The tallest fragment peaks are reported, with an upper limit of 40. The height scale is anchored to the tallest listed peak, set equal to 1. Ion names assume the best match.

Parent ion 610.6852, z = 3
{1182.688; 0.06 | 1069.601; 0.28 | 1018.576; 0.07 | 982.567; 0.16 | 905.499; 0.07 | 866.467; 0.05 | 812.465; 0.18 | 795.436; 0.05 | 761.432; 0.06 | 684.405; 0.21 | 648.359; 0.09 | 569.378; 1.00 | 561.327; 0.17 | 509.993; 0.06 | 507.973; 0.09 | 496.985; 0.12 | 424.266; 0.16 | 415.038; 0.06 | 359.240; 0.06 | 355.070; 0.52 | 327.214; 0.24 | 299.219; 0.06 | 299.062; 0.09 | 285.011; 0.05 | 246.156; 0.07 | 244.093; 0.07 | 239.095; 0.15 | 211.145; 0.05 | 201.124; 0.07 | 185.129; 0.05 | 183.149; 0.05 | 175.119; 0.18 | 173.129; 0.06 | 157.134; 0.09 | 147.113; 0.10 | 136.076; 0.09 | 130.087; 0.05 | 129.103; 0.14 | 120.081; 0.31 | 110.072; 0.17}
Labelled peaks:
175.119  y1
246.156  y2
359.240  y3
569.378  y5
684.405  y6
812.465  y7
982.567  y9
1069.601  y10
1182.688  y11
327.214  b3
424.266  b4
561.327  b5
648.359  b6
761.432  b7
905.499  b9
1018.576  b10
795.436  y7-NH3
299.219  a3
157.134  int. IA-CO
173.129  int. SL-CO
183.149  int. IP-CO
185.129  int. IA
201.124  int. SL
211.145  int. IP
244.093  int. QD
110.072  immonium H
Best hit: RGIPHSLSGLQDPIIAR
Probability: 0.99
Molecular formula: C80H136N26O23 | Cleavages seen: 13 of 16 | Order not fixed by the main ion series: R1-I3, P13-I14

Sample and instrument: Source species: Homo sapiens. Sample details: strain: HEK293T; material: cells; method: Q Exactive, data-dependent MS/MS. The protease here was trypsin. Frag. method: HCD.